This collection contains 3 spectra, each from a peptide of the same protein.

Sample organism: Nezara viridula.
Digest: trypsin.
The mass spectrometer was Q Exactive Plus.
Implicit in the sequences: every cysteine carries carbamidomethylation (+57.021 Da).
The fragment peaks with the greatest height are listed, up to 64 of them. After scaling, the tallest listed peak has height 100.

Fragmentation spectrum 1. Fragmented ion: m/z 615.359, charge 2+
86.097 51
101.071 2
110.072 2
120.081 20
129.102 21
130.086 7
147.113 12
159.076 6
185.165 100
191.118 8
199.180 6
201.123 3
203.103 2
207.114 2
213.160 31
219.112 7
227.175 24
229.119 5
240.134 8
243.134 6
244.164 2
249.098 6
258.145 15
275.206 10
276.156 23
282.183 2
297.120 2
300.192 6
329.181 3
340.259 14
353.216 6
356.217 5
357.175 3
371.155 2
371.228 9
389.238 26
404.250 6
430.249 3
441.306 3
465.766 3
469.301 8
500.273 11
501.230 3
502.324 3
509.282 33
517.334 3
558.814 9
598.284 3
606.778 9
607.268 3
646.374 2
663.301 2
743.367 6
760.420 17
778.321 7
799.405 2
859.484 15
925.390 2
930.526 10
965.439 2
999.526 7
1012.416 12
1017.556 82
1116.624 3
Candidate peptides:
#1 LVSAVNEIEKK, 99%
Peak assignments: 147.113 is y(1), 275.206 is y(2), 404.250 is y(3), 517.334 is y(4), 646.374 is y(5), 760.420 is y(6), 859.484 is y(7), 430.249 is y(7)^2, 930.526 is y(8), 465.766 is y(8)^2, 1017.556 is y(9), 509.282 is y(9)^2, 1116.624 is y(10), 558.814 is y(10)^2, 213.160 is b(2), 300.192 is b(3), 371.228 is b(4), 129.102 is y(1)-H2O, 130.086 is y(1)-NH3, 500.273 is y(9)-H2O^2, 282.183 is b(3)-H2O, 353.216 is b(4)-H2O, 185.165 is a(2), 159.076 is int. SA, 240.134 is int. EK-H2O, 243.134 is int. EI, 258.145 is int. EK, 357.175 is int. NEI, 86.097 is immonium L/I

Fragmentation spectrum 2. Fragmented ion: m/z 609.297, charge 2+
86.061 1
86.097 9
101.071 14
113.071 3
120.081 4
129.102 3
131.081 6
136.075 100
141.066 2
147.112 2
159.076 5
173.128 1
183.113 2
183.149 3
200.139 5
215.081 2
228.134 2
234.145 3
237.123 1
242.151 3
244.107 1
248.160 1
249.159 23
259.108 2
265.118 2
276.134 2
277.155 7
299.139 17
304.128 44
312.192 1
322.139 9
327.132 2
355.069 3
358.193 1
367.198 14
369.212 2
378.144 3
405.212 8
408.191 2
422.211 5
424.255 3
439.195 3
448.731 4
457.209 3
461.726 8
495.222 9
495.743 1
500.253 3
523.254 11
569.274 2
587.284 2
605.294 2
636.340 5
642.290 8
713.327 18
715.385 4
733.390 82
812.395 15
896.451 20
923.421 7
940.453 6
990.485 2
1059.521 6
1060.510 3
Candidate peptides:
#1 GTYYPLTGMSK, 99%
Peak assignments: 147.112 is y(1), 234.145 is y(2), 422.211 is y(4), 523.254 is y(5), 636.340 is y(6), 733.390 is y(7), 367.198 is y(7)^2, 896.451 is y(8), 448.731 is y(8)^2, 1059.521 is y(9), 159.076 is b(2), 322.139 is b(3), 129.102 is y(1)-H2O, 715.385 is y(7)-H2O, 358.193 is y(7)-H2O^2, 141.066 is b(2)-H2O, 304.128 is b(3)-H2O, 131.081 is a(2), 237.123 is int. TY-CO, 265.118 is int. TY, 299.139 is int. YY-CO, 312.192 is int. PLT, 327.132 is int. YY, 369.212 is int. PLTG, 500.253 is int. PLTGM, 587.284 is int. PLTGMS, 86.097 is immonium L/I, 136.075 is immonium Y

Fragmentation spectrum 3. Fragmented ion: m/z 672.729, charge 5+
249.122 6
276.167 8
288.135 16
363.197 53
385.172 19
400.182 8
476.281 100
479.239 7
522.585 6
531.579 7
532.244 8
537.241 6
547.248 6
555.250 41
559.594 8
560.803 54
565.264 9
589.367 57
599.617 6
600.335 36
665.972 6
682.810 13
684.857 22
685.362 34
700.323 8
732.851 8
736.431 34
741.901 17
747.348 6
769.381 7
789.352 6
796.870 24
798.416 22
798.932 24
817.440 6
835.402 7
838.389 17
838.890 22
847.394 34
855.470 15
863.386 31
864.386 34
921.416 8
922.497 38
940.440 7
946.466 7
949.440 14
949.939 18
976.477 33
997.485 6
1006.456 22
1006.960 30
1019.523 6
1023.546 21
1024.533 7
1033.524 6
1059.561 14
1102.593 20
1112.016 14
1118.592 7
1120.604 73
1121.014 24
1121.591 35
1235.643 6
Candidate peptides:
#1 KSDSHPPKEWGDVETFGNLDPTGEFIISTR, 99%
Peak assignments: 276.167 is y(2), 363.197 is y(3), 476.281 is y(4), 589.367 is y(5), 736.431 is y(6), 922.497 is y(8), 1023.546 is y(9), 1120.604 is y(10), 560.803 is y(10)^2, 555.250 is b(5), 682.810 is b(12)^2, 796.870 is b(14)^2, 531.579 is b(14)^3, 847.394 is b(15)^2, 565.264 is b(15)^3, 949.440 is b(17)^2, 1006.456 is b(18)^2, 747.348 is b(20)^3, 1102.593 is y(10)-H2O, 400.182 is b(4)-H2O, 537.241 is b(5)-H2O, 838.389 is b(15)-H2O^2, 838.890 is b(15)-NH3^2, 940.440 is b(17)-H2O^2, 1112.016 is b(20)-NH3^2, 249.122 is int. TF, 385.172 is int. PTGE, 949.939 is b(17)^2+i, 1006.960 is b(18)^2+i

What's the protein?
arginine kinase (NEZAVI_LOCUS9930, A0A9P0HFA5).

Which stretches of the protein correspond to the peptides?
KSDSHPPKEWGDVETFGNLDPTGEFIISTR (95-124), GTYYPLTGMSK (165-175), LVSAVNEIEKK (246-256).

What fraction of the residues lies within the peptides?
Of 356 residues, they cover 52 (15%).